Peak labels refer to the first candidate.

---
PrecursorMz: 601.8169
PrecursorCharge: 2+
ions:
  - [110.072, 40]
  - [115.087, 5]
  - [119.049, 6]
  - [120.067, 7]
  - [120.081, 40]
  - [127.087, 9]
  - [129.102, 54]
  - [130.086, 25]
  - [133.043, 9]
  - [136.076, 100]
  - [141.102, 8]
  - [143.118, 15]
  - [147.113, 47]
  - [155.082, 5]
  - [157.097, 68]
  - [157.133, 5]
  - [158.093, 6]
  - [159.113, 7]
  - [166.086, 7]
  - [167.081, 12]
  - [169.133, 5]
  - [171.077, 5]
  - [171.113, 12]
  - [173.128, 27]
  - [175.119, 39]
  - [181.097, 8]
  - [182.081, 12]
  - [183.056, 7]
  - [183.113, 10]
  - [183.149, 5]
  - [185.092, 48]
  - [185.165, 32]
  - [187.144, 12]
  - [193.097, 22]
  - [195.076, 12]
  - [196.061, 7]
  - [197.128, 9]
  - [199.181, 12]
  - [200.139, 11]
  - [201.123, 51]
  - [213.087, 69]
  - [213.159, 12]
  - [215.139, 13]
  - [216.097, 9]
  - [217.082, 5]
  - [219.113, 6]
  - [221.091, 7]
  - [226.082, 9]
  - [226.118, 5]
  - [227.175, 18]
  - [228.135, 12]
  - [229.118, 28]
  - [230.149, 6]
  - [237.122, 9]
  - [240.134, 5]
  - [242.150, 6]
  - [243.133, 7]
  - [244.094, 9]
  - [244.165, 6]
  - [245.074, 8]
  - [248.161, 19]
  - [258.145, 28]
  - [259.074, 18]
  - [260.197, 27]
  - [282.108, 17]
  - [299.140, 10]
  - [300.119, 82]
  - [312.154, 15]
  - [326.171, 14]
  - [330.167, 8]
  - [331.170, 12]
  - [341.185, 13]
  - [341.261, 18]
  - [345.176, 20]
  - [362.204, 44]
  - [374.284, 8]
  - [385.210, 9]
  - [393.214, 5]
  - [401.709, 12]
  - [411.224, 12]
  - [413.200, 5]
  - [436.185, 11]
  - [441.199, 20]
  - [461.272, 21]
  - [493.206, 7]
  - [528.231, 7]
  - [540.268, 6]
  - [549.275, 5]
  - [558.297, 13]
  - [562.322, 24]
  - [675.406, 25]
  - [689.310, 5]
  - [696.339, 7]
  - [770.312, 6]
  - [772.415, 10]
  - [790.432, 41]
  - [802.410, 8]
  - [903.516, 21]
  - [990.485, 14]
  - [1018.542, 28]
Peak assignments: y1-H2O (129.102), y1-NH3 (130.086), y1 (147.113), a2 (157.097), b2-H2O (167.081), b2 (185.092), y2-H2O (230.149), y2 (248.161), b3-H2O (282.108), b3 (300.119), internal DLT-H2O (312.154), internal PDL (326.171), internal DLT (330.167), y3-NH3 (345.176), y3 (362.204), a4 (385.210), b4 (413.200), internal PDLD (441.199), y4 (461.272), b5 (528.231), y10^2+ (558.297), y5 (562.322), y6 (675.406), y7-H2O (772.415), y7 (790.432), y8 (903.516), y9 (1018.542)
Peptide call: SPDLDLTVNTK
Confidence in the match: 0.99
Chemical formula: C51H87N13O20; Monoisotopic mass: 1201.6190 Da; Bond coverage: 10 of 10; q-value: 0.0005; Residues whose order the peaks leave open: none

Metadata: The study covers Spodoptera frugiperda and Trichoplusia ni. Conditions of this sample: strain: Sf21; material: cells; extract: tryptic peptides, high pH reversed-phase prefractionated; method: MaxQuant Andromeda peak list, HCD FTMS. Digestion of the proteins employed trypsin. Charge deconvolution was applied to those fragments whose charge was readable.